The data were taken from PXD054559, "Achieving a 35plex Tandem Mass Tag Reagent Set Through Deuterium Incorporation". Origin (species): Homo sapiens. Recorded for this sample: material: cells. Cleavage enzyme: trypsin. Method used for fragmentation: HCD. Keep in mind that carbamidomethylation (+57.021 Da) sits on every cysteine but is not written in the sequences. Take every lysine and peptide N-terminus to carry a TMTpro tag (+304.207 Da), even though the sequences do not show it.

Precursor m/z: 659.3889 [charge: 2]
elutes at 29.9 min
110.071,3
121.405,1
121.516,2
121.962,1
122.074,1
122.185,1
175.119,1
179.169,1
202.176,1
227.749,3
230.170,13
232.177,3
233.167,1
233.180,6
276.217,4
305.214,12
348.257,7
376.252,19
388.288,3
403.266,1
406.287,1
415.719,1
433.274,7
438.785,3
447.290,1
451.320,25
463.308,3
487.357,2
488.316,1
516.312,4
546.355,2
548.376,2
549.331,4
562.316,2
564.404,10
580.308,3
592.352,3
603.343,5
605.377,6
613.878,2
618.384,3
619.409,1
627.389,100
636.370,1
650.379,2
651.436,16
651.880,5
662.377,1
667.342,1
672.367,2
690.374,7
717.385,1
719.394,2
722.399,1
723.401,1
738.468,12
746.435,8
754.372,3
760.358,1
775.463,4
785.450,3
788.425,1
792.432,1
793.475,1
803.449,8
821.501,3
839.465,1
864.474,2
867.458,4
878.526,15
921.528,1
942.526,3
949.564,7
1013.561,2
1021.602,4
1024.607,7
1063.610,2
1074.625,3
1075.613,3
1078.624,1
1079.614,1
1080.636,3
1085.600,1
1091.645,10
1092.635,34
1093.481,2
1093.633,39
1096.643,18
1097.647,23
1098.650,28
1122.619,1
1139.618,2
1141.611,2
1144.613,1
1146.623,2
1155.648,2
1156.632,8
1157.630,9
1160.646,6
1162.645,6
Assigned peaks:
451.32  y1 +K
564.40  y2 +L
651.44  y3 +S
738.47  y4 +S
942.53  y6 +GM(+15.99)
376.25  b1 +A
433.27  b2 +G
580.31  b3 +M(+15.99)
667.34  b4 +S
754.37  b5 +S
867.46  b6 +L
821.50  y5-64
878.53  y6-64
516.31  b3-64
603.34  b4-64
690.37  b5-64
348.26  a1
839.47  a6
627.39  precursor-64^2
650.38  precursor-18^2
305.21  cleaved tag
Candidates, best first:
* AGM(+15.99)SSLK: 99%
Mods: oxidation on M3
Molecular formula: C44[13C]14H102N10[15N]4O17S
Calculated mass: 1316.7619 Da
Intensity explained: 42%
Bond coverage: 6 of 6
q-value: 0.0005
Order not fixed by the main ion series: none